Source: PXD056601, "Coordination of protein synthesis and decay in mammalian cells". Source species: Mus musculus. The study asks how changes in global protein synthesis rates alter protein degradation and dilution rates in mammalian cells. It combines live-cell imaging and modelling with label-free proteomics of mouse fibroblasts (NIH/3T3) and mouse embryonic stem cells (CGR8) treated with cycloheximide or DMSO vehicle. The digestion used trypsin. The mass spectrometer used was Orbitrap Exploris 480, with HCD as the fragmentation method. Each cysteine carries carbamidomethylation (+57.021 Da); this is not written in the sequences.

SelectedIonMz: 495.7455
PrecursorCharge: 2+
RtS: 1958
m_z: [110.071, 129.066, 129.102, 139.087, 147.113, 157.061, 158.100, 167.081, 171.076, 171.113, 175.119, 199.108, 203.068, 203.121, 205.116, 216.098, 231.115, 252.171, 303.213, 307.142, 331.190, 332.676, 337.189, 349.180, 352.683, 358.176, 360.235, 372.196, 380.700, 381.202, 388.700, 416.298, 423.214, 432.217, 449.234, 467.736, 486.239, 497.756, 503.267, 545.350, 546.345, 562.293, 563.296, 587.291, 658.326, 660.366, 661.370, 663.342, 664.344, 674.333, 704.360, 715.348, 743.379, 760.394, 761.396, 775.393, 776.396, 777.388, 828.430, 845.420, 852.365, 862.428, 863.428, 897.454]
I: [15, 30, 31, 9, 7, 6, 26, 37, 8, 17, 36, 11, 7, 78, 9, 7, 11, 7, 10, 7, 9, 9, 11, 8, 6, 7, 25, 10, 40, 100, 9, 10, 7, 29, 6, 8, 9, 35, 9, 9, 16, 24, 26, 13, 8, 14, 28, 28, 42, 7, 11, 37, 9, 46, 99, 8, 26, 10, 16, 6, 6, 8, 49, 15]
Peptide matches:
  GASDDEIKR | 90%
Modified residues: none | Formula: C39H67N13O17 | Monoisotopic mass: 989.4778 Da | Precursor mass error: -1.4 ppm | Explained intensity: 10% | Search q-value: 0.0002 | Protein match: DnaJ homolog subfamily B member 1 (Dnajb1, Q9QYJ3) | Position in protein: 14-22 | Order taken from the database: G1-A2, D5-E6
Peaks accounted for: 175.119: y(1); 303.213: y(2); 416.298: y(3); 660.366: y(5); 775.393: y(6); 862.428: y(7); 129.066: b(2); 216.098: b(3)
Probable co-eluting peptide: MVPTSDKGR (2+), giving 231.115: b(2); 360.235: y(3); 562.293: y(5); 663.342: y(6); 760.394: y(7)